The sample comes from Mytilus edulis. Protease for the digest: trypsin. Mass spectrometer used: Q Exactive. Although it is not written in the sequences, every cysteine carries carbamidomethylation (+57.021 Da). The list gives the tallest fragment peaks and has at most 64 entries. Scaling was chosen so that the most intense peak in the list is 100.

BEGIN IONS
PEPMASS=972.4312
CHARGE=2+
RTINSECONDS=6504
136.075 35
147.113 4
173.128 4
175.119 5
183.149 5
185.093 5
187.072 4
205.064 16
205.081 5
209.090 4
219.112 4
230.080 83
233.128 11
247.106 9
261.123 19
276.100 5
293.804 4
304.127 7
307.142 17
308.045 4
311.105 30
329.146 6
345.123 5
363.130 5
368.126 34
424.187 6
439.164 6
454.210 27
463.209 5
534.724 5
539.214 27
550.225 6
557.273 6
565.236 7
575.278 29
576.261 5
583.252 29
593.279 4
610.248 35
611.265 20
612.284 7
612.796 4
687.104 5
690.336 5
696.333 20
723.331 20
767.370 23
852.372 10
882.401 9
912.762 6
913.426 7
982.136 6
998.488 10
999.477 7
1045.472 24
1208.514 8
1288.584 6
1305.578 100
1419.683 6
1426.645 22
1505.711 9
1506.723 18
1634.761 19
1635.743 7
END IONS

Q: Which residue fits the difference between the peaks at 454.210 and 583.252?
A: Here the gap is 129.042, a match for glutamate (E) with its residue mass of 129.043.

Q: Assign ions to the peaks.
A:
y1	147.113
y2	307.142
y3	454.210
y4	583.252
y5	696.333
y6	767.370
y7	882.401
y8	1045.472
y10	1305.578
b2	311.105
b3	368.126
b4	439.164
y4-H2O	565.236
b2-CH4SO	247.106
b3-CH4SO	304.127
b6-CH4SO	575.278
b13-CH4SO	1426.645
DA internal	187.072
M(+15.99)G internal	205.064
PY-CO internal	233.128
PY internal	261.123
M(+15.99)GA internal	276.100
M(+15.99)GAS internal	363.130
PYY internal	424.187
PYYD internal	539.214
PYYDA internal	610.248
PYYDAI internal	723.331
Y immonium	136.075

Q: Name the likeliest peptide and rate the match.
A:
  YM(+15.99)GASLPYYDAIEFCK, 0.99

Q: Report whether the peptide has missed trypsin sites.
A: No.

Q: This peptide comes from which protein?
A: SRCR domain-containing protein (MEDL_37353, A0A8S3SWP0), residues 958 to 973.

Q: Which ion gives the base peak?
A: The signal at m/z 1305.578 corresponds to y10, namely the last 10 residues (PYYDAIEFCK), charge 1+.

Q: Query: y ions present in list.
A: y1, y2, y3, y4, y5, y6, y7, y8 and y10.